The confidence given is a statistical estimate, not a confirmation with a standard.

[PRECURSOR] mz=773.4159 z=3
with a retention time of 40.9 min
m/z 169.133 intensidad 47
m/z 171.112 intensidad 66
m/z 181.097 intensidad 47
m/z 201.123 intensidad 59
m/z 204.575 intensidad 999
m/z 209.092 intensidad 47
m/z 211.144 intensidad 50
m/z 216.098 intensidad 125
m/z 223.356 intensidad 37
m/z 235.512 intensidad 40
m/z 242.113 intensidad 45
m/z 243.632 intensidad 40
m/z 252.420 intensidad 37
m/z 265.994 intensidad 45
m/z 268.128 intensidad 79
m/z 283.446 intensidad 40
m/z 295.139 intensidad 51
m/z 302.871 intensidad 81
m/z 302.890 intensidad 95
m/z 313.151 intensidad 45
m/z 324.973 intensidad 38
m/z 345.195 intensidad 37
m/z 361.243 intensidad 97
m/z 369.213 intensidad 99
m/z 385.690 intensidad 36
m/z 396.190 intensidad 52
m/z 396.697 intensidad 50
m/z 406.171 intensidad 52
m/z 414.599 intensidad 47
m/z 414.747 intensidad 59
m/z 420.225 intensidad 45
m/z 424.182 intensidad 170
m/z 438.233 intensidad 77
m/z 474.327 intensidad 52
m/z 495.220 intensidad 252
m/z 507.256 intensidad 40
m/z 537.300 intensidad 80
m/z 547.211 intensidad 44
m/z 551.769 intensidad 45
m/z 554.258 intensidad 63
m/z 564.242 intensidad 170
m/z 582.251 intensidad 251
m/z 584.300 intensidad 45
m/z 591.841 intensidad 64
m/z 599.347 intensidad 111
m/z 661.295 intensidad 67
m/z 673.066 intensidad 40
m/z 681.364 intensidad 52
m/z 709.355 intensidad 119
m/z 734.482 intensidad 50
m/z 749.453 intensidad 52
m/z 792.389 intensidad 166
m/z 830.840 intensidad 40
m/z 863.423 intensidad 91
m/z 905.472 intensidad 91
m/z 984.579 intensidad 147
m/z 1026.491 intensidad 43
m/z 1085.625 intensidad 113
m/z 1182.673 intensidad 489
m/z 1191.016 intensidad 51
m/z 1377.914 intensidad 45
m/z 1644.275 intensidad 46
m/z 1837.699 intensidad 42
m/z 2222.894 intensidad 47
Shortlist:
* [Gln->pyro-Glu]-QPSQASPLASSVPTSYFLLTLK: 0.99
Modifications: cyclisation to pyroglutamate on the N-terminus
Molecular formula: C107H168N24O33
Cleavages seen: 12 of 21
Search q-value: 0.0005
From protein: Inositol polyphosphate 5-phosphatase K (Inpp5k, Q8C5L6)
Residues: 296-317
Taxon: Mus musculus
Observed mass: 2317.226 Da
Peak labels:
mz,ion
181.097,a2
209.092,b2
211.144,int(PL)
216.098,int(SQ)
268.128,a3
295.139,int(PSQ-H2O)
313.151,int(PSQ)
361.243,y3
369.213,int(ASPL)
396.190,a4
406.171,b4-H2O
424.182,b4
474.327,y4
495.220,b5
554.258,a6
564.242,b6-H2O
582.251,b6
591.841,y10++
661.295,b7-H2O
709.355,int(PTSYFL)
734.482,y6
792.389,b8
863.423,b9
984.579,y8
1085.625,y9
1182.673,y10

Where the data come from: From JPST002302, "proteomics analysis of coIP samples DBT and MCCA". Source organism: Mus musculus. Conditions of this sample: genotype: wild type; treatment: IgG control pull-down. Proteolysis: trypsin. The measurements used Q Exactive as the mass spectrometer and HCD for fragmentation.